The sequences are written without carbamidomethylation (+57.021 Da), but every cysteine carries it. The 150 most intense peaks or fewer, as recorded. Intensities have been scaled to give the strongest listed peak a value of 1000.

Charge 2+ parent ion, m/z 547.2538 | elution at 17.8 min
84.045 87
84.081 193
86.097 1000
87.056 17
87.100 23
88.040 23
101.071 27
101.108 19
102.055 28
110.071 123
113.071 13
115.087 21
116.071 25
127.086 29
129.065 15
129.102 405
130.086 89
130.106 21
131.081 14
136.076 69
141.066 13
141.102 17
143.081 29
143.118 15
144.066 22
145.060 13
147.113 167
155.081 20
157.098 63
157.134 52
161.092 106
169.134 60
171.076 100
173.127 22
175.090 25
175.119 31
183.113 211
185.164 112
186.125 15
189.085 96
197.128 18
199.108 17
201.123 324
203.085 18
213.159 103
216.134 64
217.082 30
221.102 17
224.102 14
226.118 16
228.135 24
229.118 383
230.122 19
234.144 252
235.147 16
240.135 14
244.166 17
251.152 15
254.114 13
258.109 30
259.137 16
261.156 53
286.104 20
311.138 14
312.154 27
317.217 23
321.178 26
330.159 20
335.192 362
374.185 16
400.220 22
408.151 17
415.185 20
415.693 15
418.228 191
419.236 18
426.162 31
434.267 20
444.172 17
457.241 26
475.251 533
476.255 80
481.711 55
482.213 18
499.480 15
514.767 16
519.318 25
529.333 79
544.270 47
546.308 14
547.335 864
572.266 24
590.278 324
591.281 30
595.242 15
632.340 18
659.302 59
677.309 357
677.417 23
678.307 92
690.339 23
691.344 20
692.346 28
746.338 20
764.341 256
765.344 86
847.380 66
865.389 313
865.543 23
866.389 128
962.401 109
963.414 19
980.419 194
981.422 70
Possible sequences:
- LDTSSN[+0.9840]GPSSK (confident)
Modified residues: deamidation on N6 | Theoretical neutral mass: 1092.4935 Da | Error: -0.4 ppm | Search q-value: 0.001 | From protein: Microtubule-associated protein futsch,Electromotor neuron-associated protein 2 (MEDL_48354, A0A8S3TQ29) | Position in protein: 1241-1251 | Protein's organism: Mytilus edulis | Neutral mass: 1092.493 Da | Order taken from the database: none
Fragment ions: 84.081 is imm. K-NH3; 86.097 is imm. L/I; 87.100 is imm. L/I iso1; 88.040 is imm. D; 101.108 is imm. K; 127.086 is int(GP-CO); 129.102 is y1-H2O; 130.086 is y1-NH3; 130.106 is y1-H2O iso1; 147.113 is y1; 155.081 is int(GP); 161.092 is int(TS-CO); 171.076 is int(TS-H2O); 189.085 is int(TS); 201.123 is a2; 216.134 is y2-H2O; 217.082 is int(DT); 229.118 is b2; 230.122 is b2 iso1; 234.144 is y2; 235.147 is y2 iso1; 312.154 is b3-H2O; 321.178 is y3; 400.220 is y4-H2O; 418.228 is y4; 419.236 is y4 iso1; 457.241 is y5-H2O; 475.251 is y5; 476.255 is y5 iso1; 481.711 is y10-H2O^2+; 482.213 is y10-H2O^2+ iso1; 572.266 is y6-H2O; 590.278 is y6; 591.281 is y6 iso1; 659.302 is y7-H2O; 677.309 is y7; 678.307 is y7 iso1; 746.338 is y8-H2O; 764.341 is y8; 765.344 is y8 iso1; 847.380 is y9-H2O; 865.389 is y9; 866.389 is y9 iso1; 962.401 is y10-H2O; 980.419 is y10; 981.422 is y10 iso1

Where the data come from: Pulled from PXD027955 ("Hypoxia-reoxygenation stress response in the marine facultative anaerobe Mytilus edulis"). Source species: Mytilus edulis. Sample conditions: material: digestive gland mitochondria; extract: phosphoprotein enrichment; treatment: hypoxia-reoxygenation (10 min anoxia, 15 min reoxygenation). Protein digestion was performed with trypsin. These spectra were measured on Q Exactive.